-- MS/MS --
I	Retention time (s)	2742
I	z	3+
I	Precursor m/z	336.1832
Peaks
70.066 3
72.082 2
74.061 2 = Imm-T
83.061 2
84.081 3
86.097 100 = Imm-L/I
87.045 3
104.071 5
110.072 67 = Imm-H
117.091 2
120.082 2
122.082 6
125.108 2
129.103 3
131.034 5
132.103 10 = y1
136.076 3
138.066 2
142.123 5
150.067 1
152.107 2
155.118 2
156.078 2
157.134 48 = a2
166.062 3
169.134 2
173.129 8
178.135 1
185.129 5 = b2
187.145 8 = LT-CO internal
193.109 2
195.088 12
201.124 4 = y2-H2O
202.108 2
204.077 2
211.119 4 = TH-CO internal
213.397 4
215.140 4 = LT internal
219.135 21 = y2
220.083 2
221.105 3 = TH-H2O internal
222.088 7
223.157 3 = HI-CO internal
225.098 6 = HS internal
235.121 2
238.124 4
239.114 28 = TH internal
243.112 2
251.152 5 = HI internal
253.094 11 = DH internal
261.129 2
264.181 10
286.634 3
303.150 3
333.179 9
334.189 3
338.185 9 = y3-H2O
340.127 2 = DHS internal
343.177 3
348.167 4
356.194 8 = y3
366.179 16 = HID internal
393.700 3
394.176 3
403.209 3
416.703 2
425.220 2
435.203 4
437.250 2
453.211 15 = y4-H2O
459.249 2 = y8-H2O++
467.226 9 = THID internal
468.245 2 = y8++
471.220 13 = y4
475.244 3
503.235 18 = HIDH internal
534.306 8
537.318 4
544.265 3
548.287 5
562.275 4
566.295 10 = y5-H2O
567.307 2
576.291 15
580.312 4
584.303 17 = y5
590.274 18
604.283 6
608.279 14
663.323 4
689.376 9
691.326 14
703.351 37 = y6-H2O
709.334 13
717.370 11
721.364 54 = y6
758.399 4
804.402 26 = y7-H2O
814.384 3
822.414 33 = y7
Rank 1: ALTHIDHSL
Conf.: very strong, 99%
Modified residues: none; Precursor mass error: +3.4 ppm; Backbone bonds with an ion: 8 of 8; Observed mass: 1005.528 Da; Order not fixed by the main ion series: none

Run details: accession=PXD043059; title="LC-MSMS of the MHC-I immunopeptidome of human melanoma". The origin of the sample is Homo sapiens. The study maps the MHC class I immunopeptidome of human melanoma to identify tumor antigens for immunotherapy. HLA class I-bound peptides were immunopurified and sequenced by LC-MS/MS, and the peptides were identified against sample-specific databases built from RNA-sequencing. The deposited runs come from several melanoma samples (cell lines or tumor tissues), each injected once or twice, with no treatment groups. Sample conditions: extract: MHC class I immunoprecipitated peptides. Protease treatment was omitted before the peptides were measured. The peptides were measured on orbitrap.